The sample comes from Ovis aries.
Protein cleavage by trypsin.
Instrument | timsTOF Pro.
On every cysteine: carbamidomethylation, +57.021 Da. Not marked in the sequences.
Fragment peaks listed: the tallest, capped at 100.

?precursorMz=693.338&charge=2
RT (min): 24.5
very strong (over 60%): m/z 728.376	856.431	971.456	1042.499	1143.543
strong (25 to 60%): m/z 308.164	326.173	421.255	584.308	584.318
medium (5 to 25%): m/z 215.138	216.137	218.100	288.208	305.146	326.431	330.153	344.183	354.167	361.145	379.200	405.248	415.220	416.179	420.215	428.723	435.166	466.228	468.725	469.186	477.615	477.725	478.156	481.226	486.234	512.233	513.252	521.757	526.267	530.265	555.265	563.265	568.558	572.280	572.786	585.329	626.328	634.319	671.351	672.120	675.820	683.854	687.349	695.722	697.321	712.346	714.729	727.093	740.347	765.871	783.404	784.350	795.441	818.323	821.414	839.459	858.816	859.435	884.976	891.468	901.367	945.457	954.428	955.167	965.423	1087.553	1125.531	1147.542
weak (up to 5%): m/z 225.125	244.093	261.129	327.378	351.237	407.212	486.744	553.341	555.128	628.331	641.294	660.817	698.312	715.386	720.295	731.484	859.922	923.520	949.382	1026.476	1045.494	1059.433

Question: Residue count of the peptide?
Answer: Number of residues: 12.

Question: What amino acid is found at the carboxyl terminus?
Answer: R, that is, arginine.

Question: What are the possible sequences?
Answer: EITADQGSYFVR 0.99

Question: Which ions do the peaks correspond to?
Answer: a2 at 215.138, b2-H2O at 225.125, int(DQ) at 244.093, b3-H2O at 326.173, b3 at 344.183, b4 at 415.220, int(TADQ) at 416.179, y3 at 421.255, y7++ at 428.723, y8-NH3++ at 477.725, y8++ at 486.234, b5-H2O at 512.233, y9++ at 521.757, y10-H2O++ at 563.265, y10++ at 572.280, y4 at 584.318, y5 at 671.351, b7-H2O at 697.321, y6 at 728.376, b8-H2O at 784.350, y7 at 856.431, y8-NH3 at 954.428, b9 at 965.423, y8 at 971.456, y9 at 1042.499, y10-H2O at 1125.531, y10 at 1143.543

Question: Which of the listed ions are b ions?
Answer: b3, b4 and b9.

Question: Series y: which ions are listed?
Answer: y3, y4, y5, y6, y7, y8, y9 and y10.

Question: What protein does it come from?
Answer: Uncharacterized protein (PLIN4, A0AC11D8H5), residues 1113 to 1124 (shared; other genes: 1).

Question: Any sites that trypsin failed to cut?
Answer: No missed sites.